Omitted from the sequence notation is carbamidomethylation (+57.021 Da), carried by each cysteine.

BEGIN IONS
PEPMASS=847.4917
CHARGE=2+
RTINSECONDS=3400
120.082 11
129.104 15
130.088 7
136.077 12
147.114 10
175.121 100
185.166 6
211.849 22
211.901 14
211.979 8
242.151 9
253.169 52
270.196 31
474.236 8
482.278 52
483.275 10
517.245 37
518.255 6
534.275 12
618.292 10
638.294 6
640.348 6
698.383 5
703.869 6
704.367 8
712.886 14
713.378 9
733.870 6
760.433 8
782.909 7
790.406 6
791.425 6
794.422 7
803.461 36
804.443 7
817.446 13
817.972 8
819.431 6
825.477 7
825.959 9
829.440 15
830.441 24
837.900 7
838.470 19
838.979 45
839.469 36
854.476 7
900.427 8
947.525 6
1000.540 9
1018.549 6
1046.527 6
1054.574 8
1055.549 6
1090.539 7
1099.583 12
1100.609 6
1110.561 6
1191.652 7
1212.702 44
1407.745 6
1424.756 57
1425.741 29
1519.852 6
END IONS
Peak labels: 175.121 -> y1 | 640.348 -> y5 | 1000.540 -> y8 | 1099.583 -> y9 | 1212.702 -> y10 | 1424.756 -> y12 | 712.886 -> y12^2+ | 270.196 -> b2 | 482.278 -> b4 | 1191.652 -> b10 | 703.869 -> b12^2+ | 1519.852 -> b13 | 760.433 -> b13^2+ | 1407.745 -> y12-NH3 | 704.367 -> y12-NH3^2+ | 253.169 -> b2-NH3 | 838.470 -> precursor-H2O^2+ | 838.979 -> precursor-NH3^2+ | 120.082 -> imm(F)
Top hit: IRPDIVNFVHTNLR [99%]
Modified residues: none | Elemental formula: C76H124N24O20 | Cleavages seen: 8 of 13 | Protein match: Large ribosomal subunit protein uL4 (RPL4, P36578) | Protein positions: 32-45 | Peptide ends: one end was not made by the enzyme | Order not fixed by the main ion series: I1-R2, P3-D4, N7-V9, T11-N12

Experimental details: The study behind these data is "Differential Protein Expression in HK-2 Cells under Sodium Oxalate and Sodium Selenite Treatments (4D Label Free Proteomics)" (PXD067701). The specimen is from Homo sapiens. Sample conditions: strain: HK-2; material: cells. The proteins were cleaved with trypsin. Note that the data were acquired on Q Exactive with HCD fragmentation.